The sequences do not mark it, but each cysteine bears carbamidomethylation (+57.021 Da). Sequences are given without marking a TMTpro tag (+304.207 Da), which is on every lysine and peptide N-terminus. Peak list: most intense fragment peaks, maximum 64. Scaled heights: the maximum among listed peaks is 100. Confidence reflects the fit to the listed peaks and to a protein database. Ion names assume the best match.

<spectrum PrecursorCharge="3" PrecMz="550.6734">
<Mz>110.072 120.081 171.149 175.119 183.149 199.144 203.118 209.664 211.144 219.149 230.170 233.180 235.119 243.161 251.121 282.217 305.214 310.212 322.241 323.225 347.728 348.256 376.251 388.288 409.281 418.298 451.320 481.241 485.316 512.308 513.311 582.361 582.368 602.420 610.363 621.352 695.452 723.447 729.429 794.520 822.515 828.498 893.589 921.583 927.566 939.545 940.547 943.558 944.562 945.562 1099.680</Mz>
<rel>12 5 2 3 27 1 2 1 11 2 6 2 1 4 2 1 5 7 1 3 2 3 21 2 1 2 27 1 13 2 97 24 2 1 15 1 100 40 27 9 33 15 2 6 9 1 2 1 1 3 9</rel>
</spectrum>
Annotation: y1 451.32, y2 582.36, y3 729.43, y4 828.50, y5 927.57, b1 376.25, b2 513.31, b3 610.36, b4 723.45, b5 822.52, b6 921.58, a1 348.26, a2 485.32, a3 582.37, a4 695.45, a5 794.52, a6 893.59, VV-28 internal 171.15, PI-28 internal 183.15, VV internal 199.14, PI internal 211.14, HP internal 235.12, PIV internal 310.21, PIVV internal 409.28, immonium H 110.07, immonium F 120.08, cleaved tag 305.21
Potential peptides: {"AHPIVVFMK": "near certain, 99%"}
Modifications: only the fixed ones
Elemental formula: C66[13C]14H130N14[15N]4O16S
Calculated mass: 1648.9984 Da
Precursor error: -0.0 ppm
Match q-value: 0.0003
From protein: Glutaredoxin-related protein 5, mitochondrial (GLRX5, A0A9F2NVI1)
Organism: Python bivittatus

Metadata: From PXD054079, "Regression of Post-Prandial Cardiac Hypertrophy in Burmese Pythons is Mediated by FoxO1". The sample originates from Python bivittatus. Experimental condition: material: heart ventricle tissue; mixed: pooled feeding timepoints (TMT multiplex). The digesting enzyme was trypsin. The instrument was Q Exactive HF-X. Where isotope peaks gave a fragment's charge, it was converted to its singly charged m/z.